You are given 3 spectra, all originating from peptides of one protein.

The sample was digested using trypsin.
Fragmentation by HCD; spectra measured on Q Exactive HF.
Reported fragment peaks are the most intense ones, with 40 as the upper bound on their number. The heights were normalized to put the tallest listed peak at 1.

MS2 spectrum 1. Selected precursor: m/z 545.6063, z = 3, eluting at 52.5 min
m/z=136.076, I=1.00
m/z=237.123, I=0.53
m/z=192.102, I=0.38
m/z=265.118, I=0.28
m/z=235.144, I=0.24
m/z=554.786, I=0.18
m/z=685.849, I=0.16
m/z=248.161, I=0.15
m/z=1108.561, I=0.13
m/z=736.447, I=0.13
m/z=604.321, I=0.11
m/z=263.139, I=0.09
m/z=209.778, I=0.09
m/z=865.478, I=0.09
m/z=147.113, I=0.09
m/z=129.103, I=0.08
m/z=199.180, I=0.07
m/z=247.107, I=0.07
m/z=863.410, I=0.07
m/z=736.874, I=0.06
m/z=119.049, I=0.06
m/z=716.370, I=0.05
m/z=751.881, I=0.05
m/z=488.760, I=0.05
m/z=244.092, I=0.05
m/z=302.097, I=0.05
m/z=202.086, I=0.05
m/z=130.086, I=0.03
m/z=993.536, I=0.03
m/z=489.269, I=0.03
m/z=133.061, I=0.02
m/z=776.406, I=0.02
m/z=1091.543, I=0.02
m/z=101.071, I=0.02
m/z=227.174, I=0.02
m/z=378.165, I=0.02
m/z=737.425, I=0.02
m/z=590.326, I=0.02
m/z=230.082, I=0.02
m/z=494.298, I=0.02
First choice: YTYVDQEGGKFVTK
Match probability: 99%
Could also be: nothing close
Explained peaks: 101.071 imm(Q), 129.103 y1-H2O, 130.086 y1-NH3, 136.076 imm(Y), 147.113 y1, 235.144 internal YV-CO, 237.123 a2, 244.092 internal DQ, 247.107 b2-H2O, 248.161 y2, 263.139 internal YV, 265.118 b2, 378.165 internal YVD, 488.760 y9-NH3 2+, 494.298 y4, 554.786 y10 2+, 604.321 y11 2+, 685.849 y12 2+, 865.478 y8, 993.536 y9, 1091.543 y10-NH3, 1108.561 y10

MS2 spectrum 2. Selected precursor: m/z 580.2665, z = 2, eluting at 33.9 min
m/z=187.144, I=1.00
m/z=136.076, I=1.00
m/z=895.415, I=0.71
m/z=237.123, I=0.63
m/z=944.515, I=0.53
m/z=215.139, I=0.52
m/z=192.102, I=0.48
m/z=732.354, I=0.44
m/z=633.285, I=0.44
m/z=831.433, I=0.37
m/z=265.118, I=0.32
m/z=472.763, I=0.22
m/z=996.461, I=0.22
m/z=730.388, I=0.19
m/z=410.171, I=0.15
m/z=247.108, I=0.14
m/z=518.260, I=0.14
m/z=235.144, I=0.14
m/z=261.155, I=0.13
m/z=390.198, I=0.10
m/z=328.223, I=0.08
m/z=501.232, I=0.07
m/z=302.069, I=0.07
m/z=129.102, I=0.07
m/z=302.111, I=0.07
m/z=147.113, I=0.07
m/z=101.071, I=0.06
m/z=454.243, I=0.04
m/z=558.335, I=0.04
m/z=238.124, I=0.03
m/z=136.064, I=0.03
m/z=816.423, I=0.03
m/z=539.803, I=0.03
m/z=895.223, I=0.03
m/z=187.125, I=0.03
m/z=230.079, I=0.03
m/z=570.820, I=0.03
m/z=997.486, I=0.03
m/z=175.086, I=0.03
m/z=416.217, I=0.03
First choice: YTYVDQEGGK
Match probability: 99%
Could also be: nothing close
Explained peaks: 101.071 imm(Q), 129.102 y1-H2O, 136.076 imm(Y), 147.113 y1, 237.123 a2, 247.108 b2-H2O, 261.155 y3, 265.118 b2, 390.198 y4, 410.171 b3-H2O, 501.232 y5-NH3, 518.260 y5, 633.285 y6, 732.354 y7, 895.415 y8, 996.461 y9
Probable co-eluting peptide: TILTGDRPTGK (2+), giving 215.139 b2, 328.223 b3, 558.335 y5, 730.388 y7, 831.433 y8, 944.515 y9

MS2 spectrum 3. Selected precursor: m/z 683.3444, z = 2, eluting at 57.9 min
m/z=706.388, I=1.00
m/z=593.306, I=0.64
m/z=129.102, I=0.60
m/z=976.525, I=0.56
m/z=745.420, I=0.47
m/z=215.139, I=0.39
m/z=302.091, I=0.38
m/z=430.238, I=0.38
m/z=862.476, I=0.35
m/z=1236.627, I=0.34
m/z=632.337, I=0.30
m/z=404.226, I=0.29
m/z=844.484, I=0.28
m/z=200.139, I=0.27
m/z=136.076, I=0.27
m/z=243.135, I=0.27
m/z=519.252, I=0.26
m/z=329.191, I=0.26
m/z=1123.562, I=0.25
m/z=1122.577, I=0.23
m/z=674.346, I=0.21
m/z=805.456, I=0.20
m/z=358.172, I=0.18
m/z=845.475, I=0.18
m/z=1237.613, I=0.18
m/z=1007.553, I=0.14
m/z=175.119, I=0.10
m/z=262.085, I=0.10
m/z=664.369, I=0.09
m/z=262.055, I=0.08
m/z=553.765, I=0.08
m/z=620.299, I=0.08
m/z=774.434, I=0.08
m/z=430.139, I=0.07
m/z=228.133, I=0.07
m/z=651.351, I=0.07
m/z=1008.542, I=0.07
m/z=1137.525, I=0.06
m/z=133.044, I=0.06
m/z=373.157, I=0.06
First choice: LEM[+15.9949]NGVLYTGPR
Match probability: 99%
Could also be: nothing close
Explained peaks: 136.076 imm(Y), 175.119 y1, 215.139 a2, 243.135 b2, 262.085 internal M[+15.9949]N, 329.191 y3, 430.238 y4, 553.765 y10-NH3 2+, 593.306 y5, 651.351 precursor-CH4SO 2+, 674.346 precursor-H2O 2+, 706.388 y6, 805.456 y7, 844.484 y8-H2O, 862.476 y8, 976.525 y9, 1123.562 y10
Probable co-eluting peptide: KNDYVLIDTAGR (2+), giving 358.172 b3, 404.226 y4, 519.252 y5, 620.299 b5, 632.337 y6, 745.420 y7, 1007.553 y9, 1122.577 y10, 1236.627 y11

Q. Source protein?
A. Cell division protein FtsA (ftsA, A0A3S6QPR8, Liquorilactobacillus hordei).

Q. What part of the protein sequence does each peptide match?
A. LEMNGVLYTGPR (155-166), YTYVDQEGGK (229-238), YTYVDQEGGKFVTK (229-242).

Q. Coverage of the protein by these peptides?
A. Of 439 residues, they cover 26 (6%).